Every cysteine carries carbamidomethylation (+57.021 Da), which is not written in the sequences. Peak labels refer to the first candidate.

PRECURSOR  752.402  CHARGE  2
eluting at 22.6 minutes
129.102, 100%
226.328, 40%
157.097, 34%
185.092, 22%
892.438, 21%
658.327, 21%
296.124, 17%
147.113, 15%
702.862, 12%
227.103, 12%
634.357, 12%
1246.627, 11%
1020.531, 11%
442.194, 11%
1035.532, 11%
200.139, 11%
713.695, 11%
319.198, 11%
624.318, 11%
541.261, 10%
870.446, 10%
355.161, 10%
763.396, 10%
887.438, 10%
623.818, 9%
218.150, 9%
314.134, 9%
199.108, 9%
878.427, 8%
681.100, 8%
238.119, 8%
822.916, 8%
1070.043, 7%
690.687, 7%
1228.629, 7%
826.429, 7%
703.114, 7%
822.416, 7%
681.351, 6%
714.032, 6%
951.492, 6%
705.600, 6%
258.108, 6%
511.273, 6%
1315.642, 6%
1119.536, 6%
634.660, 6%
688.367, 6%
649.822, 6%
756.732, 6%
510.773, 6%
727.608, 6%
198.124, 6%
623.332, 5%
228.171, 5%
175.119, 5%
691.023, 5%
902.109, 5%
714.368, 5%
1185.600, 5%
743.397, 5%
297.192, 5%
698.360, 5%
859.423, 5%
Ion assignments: y1 +K = 147.11, y2 +A = 218.15, y3 +T = 319.20, y7 = 870.45, y10 +TEK = 1228.63, b5 = 634.36, b9 = 1185.60, y1-H2O = 129.10, y2-H2O = 200.14, precursor-H2O^2+ = 743.40
Candidate: KFTEKHEWVTAK, probability 90%
PTMs: none | Elemental formula: C70H106N18O19 | Monoisotopic mass: 1502.7882 Da | Matched intensity: 26% | Cleavages seen: 5 of 11

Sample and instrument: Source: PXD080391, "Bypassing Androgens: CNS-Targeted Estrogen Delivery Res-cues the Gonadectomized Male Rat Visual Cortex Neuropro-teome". Sample origin: Rattus norvegicus. Conditions of this sample: strain: Brown Norway; material: visual cortex. The proteins had been digested by trypsin. Which instrument? Orbitrap Exploris 480.